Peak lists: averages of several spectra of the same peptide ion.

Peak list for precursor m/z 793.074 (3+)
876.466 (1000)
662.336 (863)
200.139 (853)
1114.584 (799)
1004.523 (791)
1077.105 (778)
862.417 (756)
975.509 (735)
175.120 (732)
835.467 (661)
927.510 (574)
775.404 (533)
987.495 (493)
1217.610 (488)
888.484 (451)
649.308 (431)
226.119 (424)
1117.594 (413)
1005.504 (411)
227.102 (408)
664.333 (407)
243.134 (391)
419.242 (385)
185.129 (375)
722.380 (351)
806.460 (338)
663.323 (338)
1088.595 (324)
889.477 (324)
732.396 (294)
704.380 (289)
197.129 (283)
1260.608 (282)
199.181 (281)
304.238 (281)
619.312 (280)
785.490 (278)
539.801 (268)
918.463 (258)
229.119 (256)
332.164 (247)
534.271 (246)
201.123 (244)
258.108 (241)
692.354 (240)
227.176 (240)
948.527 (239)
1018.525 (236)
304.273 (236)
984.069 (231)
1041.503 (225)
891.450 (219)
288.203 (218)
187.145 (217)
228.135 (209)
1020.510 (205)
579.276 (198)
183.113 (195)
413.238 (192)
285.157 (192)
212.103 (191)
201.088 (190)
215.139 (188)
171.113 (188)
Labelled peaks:
175.12	y1
226.12	b2-H2O
227.10	b2-NH3
285.16	AVN internal
288.20	y2
419.24	y3
534.27	y4
662.34	y5
775.40	y6
876.47	y7
918.46	b8
987.50	y8-NH3
1004.52	y8
1117.59	y9
1260.61	b11
Top candidate: DKIFVDEAVNELQTIQDMLR (very strong)
Mods: none
Molecular formula: C103H169N27O35S
Theoretical neutral mass: 2376.1995 Da
Matched intensity: 30%
Protein match: Ribosomal protein uL3 glutamine methyltransferase (prmB, P39199)
Protein positions: 2-21
Taxon: Escherichia coli
Residues the ladder does not order: D1-A8, V9-E11

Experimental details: This sample is of Escherichia coli origin. The spectra were recorded with HCD fragmentation.